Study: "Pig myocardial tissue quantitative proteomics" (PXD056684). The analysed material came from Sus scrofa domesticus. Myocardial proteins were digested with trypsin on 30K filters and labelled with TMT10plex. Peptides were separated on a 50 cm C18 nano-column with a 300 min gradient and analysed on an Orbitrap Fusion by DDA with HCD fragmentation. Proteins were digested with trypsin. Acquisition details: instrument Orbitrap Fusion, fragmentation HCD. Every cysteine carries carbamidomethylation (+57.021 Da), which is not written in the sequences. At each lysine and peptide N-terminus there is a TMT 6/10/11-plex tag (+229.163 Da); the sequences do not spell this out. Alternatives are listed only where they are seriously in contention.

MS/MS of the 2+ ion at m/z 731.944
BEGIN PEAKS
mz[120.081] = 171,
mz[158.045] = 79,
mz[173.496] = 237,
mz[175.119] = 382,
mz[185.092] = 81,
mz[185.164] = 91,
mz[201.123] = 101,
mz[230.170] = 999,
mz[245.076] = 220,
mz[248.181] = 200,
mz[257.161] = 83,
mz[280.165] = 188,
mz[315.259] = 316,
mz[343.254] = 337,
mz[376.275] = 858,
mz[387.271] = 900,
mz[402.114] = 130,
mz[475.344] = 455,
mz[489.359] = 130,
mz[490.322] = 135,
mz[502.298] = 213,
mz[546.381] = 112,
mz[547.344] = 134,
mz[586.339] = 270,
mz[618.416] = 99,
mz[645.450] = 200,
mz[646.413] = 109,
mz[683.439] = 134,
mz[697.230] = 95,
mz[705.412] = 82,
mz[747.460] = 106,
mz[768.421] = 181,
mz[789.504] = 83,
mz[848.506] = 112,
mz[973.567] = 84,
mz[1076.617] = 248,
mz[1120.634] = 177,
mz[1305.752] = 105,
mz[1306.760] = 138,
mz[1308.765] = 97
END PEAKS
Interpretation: IFGVTTLDIVR
Certainty: high, 99%
Elemental formula: C65[13C]4H116N15[15N]O18 | Calculated mass: 1461.8758 Da | Cleavages seen: 9 of 10 | Neutral mass: 1461.873 Da
Peaks accounted for:
120.081 → F immonium
175.119 → y1
230.170 → tag ion
257.161 → y2-NH3
315.259 → a1
343.254 → b1
387.271 → y3
490.322 → b2
502.298 → y4
547.344 → b3
618.416 → a4
646.413 → b4
747.460 → b5
848.506 → b6
973.567 → y9
1076.617 → b8
1120.634 → y10